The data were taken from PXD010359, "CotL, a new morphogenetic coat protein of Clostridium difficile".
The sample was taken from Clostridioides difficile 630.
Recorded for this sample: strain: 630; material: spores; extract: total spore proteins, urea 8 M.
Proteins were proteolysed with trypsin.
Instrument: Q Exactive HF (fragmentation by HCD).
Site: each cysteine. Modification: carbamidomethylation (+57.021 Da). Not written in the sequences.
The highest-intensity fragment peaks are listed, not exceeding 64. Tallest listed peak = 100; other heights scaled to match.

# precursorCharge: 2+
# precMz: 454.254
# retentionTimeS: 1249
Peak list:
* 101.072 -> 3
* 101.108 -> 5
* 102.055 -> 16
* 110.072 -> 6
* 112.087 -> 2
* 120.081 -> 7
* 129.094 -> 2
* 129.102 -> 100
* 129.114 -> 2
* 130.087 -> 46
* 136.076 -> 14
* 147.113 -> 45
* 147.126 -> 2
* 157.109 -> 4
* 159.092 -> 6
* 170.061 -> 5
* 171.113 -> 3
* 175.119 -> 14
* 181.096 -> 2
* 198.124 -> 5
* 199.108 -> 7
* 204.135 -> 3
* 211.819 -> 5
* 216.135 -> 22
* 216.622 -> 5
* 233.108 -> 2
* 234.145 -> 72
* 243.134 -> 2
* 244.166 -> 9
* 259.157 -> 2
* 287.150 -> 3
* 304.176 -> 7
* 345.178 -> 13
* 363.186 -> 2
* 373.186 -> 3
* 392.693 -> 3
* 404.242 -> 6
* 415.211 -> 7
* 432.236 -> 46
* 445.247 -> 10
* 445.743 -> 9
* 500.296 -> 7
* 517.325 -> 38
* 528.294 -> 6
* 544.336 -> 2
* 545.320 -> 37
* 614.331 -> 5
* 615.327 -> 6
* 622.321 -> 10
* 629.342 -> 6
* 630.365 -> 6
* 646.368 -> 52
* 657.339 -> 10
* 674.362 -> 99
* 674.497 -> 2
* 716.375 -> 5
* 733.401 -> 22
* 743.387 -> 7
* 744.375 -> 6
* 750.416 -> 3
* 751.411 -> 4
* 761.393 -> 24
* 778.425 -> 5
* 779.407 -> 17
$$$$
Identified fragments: y(1) +K at 147.11, y(2) +S at 234.15, y(3) +E at 363.19, b(2) +RF at 304.18, b(3) +Q at 432.24, b(4) +I at 545.32, b(5) +E at 674.36, b(6) +S at 761.39, y(1)-18 at 129.10, y(1)-17 at 130.09, y(2)-18 at 216.14, y(3)-18 at 345.18, b(2)-17 at 287.15, b(3)-17 at 415.21, b(4)-17 at 528.29, b(5)-17 at 657.34, b(6)-18 at 743.39, b(6)-17 at 744.38, a(1) at 129.11, a(3) at 404.24, a(4) at 517.33, a(5) at 646.37, a(6) at 733.40, parent-18^2 at 445.25, parent-17^2 at 445.74, IE internal at 243.13, immonium Q at 101.07, immonium K at 101.11, immonium E at 102.06, immonium R-17 at 112.09, immonium F at 120.08
Proposed sequence: RFQIESK
Estimated probability: 0.99
Close rivals: none found
Molecular formula: C40H66N12O12 | Cleavages seen: 5 of 6 | Taxon: Clostridioides difficile | Observed mass: 906.493 Da | Stretches of unproven order: R1-F2